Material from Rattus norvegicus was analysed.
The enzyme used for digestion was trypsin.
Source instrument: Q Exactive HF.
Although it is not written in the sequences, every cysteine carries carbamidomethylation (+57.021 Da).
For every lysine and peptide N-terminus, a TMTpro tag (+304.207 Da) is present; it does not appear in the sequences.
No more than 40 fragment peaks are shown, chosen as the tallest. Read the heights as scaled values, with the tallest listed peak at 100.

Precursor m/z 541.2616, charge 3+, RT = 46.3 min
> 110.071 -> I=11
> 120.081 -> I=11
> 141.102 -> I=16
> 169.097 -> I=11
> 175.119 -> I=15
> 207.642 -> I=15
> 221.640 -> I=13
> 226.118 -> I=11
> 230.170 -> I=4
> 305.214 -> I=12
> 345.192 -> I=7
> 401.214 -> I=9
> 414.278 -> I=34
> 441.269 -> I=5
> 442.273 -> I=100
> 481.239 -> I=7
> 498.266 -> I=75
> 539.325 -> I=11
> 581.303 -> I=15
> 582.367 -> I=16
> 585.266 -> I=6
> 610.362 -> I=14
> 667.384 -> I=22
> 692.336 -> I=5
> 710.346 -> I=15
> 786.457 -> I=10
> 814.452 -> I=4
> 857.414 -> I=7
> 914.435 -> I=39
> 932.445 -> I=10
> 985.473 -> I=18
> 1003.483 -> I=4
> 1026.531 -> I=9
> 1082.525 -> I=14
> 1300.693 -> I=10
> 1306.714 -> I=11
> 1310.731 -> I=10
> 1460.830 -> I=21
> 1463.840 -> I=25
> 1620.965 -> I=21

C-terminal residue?
The residue is arginine (R).

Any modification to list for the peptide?
Yes. On the peptide: phosphorylation on T7.

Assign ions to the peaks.
175.119 = y(1) +R | 401.214 = y(3) +PE | 498.266 = y(4) +P | 442.273 = b(1) +H | 221.640 = b(1)^2 | 539.325 = b(2) +P | 610.362 = b(3) +A | 667.384 = b(4) +G | 814.452 = b(5) +F | 481.239 = y(4)-NH3 | 581.303 = y(5)-H3PO4 | 710.346 = y(6)-H3PO4 | 857.414 = y(7)-H3PO4 | 914.435 = y(8)-H3PO4 | 985.473 = y(9)-H3PO4 | 1082.525 = y(10)-H3PO4 | 1026.531 = b(7)-H3PO4 | 414.278 = a(1) | 582.367 = a(3) | 786.457 = a(5) | 141.102 = PA-CO internal | 169.097 = PA internal | 226.118 = PAG internal | 110.071 = imm H | 120.081 = imm F | 305.214 = intact tag

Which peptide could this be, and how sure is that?
HPAGFET(+79.97)PPER [high]

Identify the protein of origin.
Pleckstrin and Sec7 domain containing 3 (Psd3, A0A8I5Y8H6), residues 562 to 572.